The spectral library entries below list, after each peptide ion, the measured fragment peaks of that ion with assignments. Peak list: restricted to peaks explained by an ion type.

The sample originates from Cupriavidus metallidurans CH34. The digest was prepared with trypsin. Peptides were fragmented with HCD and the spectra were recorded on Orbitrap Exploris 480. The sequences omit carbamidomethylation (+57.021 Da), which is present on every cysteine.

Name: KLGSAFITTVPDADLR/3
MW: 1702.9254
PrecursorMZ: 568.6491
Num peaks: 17
158.093 6 y1-NH3+
175.119 20 y1+
185.092 13 PD-CO internal
213.086 8 PD internal
288.203 72 y2+
343.677 18 y6++
399.149 10 PDAD internal
474.267 20 y4+
589.296 14 y5+
604.346 36 b6+
669.320 7 y6-NH3+
686.346 100 y6+
717.434 12 b7+
800.459 10 b8-H2O+
886.454 7 y8+
901.510 17 b9-H2O+
919.524 7 b9+
Chance of being right: 0.99